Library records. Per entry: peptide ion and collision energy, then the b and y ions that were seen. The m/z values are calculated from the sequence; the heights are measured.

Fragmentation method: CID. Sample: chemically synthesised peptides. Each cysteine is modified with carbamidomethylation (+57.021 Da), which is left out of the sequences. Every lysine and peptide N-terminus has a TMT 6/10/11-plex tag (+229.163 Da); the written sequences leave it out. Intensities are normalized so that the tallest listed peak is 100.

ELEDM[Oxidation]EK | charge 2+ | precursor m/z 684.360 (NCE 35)
359.213 1 b1
376.276 1 y1
601.339 1 b3
652.354 100 y3
716.366 6 b4

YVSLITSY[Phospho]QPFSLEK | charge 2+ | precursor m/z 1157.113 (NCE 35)
376.276 19 y1
393.234 22 b1
492.302 32 b2
505.318 16 y2
579.334 37 b3
618.402 12 y3
692.418 64 b4
704.342 2 y9++
705.434 33 y4
805.502 90 b5
852.503 6 y5
906.550 34 b6
949.556 100 y6
993.582 10 b7
1077.614 25 y7
1236.611 8 b8
1320.644 22 y8
1364.670 49 b9
1407.676 34 y9
1508.724 81 y10
1608.791 13 b11
1621.808 28 y11
1734.892 8 y12
1808.907 1 b13
1821.924 20 y13
1920.992 10 y14
1937.950 13 b14

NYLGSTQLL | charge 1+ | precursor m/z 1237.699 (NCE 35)
344.213 1 b1
507.276 20 b2
620.361 32 b3
677.382 19 b4
731.430 1 y7
764.414 23 b5
865.462 23 b6
894.493 2 y8
993.520 89 b7
1106.604 100 b8

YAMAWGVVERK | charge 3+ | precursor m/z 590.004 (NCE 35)
266.692 31 y2++
331.213 4 y3++
376.276 51 y1
380.748 6 y4++
393.234 20 b1
430.282 5 y5++
458.793 9 y6++
464.271 23 b2
532.377 11 y2
551.832 14 y7++
595.311 19 b3
652.871 39 y9++
661.419 4 y3
666.348 45 b4
688.390 100 y10++
696.868 31 b10++
760.488 12 y4
852.428 14 b5
859.556 3 y5
909.449 52 b6
916.578 13 y6
1008.517 26 b7
1102.657 8 y7
1107.586 6 b8
1173.694 5 y8
1236.628 12 b9
1304.735 2 y9

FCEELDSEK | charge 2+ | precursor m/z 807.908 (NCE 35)
376.276 22 y1
377.239 12 b1
505.318 4 y2
537.269 7 b2
592.350 96 y3
666.312 18 b3
707.377 14 y4
795.354 17 b4
820.461 13 y5
908.439 12 b5
949.504 15 y6
1023.465 100 b6
1078.547 8 y7
1110.497 5 b7
1238.577 16 y8
1239.540 20 b8

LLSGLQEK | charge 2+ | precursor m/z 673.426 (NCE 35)
343.254 78 b1
376.276 84 y1
445.761 1 y6++
456.338 63 b2
502.303 1 y7++
505.318 34 y2
543.370 43 b3
600.392 26 b4
633.377 44 y3
713.476 39 b5
746.461 21 y4
803.482 51 y5
841.534 33 b6
890.514 100 y6
970.577 47 b7
1003.599 81 y7

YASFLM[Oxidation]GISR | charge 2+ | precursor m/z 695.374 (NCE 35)
262.151 7 y2
290.150 3 y5++
346.692 1 y6++
375.235 3 y3
393.234 100 b1
432.257 44 y4
463.742 8 y8++
464.271 66 b2
499.260 7 y9++
551.303 56 b3
579.292 19 y5
698.371 34 b4
811.455 74 b5
839.444 30 y7
926.476 60 y8
958.491 32 b6
997.514 92 y9
1015.512 48 b7
1128.596 33 b8
1215.628 33 b9

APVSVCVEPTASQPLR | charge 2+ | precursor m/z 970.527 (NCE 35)
301.207 16 b1
385.256 4 y3
398.260 4 b2
497.328 9 b3
513.314 2 y4
584.361 16 b4
600.346 5 y5
671.383 4 y6
683.429 14 b5
771.901 4 y14++
772.431 2 y7
820.427 13 y15++
843.460 11 b6
869.484 82 y8
942.528 16 b7
998.527 26 y9
1071.571 52 b8
1097.595 17 y10
1257.626 50 y11
1269.671 3 b10
1340.708 4 b11
1356.694 18 y12
1427.740 3 b12
1443.726 32 y13
1542.794 3 y14
1555.799 9 b13
1639.847 100 y15
1765.936 4 b15

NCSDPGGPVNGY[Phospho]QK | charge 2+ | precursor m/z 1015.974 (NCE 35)
344.213 2 b1
376.276 3 y1
504.334 4 y2
591.276 3 b3
706.303 100 b4
804.385 6 y4
844.371 1 y13++
860.377 3 b6
917.398 8 b7
918.428 12 y5
1113.520 4 b9
1114.550 6 y7
1171.571 7 y8
1227.562 13 b10
1228.593 9 y9
1325.645 75 y10
1527.704 2 y12
1655.672 2 b13